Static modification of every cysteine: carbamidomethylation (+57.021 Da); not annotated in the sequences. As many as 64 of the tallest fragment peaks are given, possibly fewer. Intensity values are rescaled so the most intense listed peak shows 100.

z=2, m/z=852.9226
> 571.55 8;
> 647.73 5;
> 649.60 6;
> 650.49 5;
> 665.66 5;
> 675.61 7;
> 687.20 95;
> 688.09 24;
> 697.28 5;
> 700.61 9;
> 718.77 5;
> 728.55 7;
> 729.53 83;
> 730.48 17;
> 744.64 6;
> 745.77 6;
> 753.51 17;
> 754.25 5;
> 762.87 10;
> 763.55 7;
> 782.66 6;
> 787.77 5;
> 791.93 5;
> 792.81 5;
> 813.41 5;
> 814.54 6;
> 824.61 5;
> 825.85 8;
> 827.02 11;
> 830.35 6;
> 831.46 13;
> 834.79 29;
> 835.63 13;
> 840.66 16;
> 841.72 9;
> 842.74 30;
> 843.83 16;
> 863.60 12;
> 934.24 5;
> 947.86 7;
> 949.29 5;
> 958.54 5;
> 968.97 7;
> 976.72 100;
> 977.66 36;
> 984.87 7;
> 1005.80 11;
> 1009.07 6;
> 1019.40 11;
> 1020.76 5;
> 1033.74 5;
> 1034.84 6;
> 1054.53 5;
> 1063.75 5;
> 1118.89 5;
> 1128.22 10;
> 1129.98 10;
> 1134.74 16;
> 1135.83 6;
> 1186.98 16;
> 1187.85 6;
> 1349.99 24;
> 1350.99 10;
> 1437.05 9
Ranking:
  DKVEVEYLPLYSSY (99%)
Molecular formula: C80H117N15O26; Monoisotopic mass: 1703.8294 Da; Mass error: +0.7 ppm; Cleavages seen: 8 of 13; Termini: one end was not made by the enzyme; Order taken from the database: D1-V5, P9-L10
Interpreted peaks:
b5	571.55
b6	700.61
y6	729.53
y6 isotope	730.48
b13++	762.87
y7-H2O	824.61
y7	842.74
y7 isotope	843.83
b7	863.60
b8	976.72
b8 isotope	977.66
y8	1005.80
y9	1134.74
y9 isotope	1135.83
b10	1186.98
b10 isotope	1187.85
b11	1349.99
b11 isotope	1350.99
b12	1437.05

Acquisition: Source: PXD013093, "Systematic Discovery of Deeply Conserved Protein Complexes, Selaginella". Derived from Selaginella moellendorffii. The sample: run type: fraction series; material: green tissue; extract: native protein extract, size exclusion chromatography; fraction: SEC fraction 30. The digest was prepared with trypsin. Spectra were acquired on Orbitrap Fusion Lumos. Fragments were measured at unit resolution, so match them within 0.5 m/z.